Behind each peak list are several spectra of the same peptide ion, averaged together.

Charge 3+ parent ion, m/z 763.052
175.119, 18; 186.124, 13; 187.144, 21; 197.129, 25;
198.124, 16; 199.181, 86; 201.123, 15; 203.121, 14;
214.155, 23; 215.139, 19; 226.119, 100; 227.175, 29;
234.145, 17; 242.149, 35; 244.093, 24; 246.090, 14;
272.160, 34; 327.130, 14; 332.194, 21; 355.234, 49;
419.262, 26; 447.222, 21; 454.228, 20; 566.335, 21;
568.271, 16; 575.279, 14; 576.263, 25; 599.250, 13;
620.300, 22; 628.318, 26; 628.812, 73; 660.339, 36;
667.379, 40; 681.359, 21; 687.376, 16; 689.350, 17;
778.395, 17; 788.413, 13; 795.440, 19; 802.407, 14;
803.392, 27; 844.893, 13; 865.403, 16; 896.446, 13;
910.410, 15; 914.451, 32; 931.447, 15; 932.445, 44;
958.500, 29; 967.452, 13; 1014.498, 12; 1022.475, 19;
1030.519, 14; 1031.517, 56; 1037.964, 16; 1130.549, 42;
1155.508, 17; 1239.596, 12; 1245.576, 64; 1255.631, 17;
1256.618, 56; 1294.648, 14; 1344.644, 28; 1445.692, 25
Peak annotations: b_3 (272.160), y_3 (332.194), y_4 (447.222), PQVE internal (454.228), PQVEN internal (568.271), y_5 (576.263), y_11-NH3++ (620.300), y_11++ (628.812), PQVENL internal (681.359), y_6 (689.350), b_9 (788.413), y_7 (803.392), b_11-H2O (914.451)
Leading candidate: TGLLSSSAASGVPQVENLEN(+0.98)KGQ (confidence 90%)
Modifications: deamidation on N20
Formula: C95H159N27O38
Protein: Argininosuccinate synthase (argG, P0A6E4)
Protein positions: 425-447
Organism: Escherichia coli

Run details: The sample is from Escherichia coli. For these spectra the fragmentation method was HCD.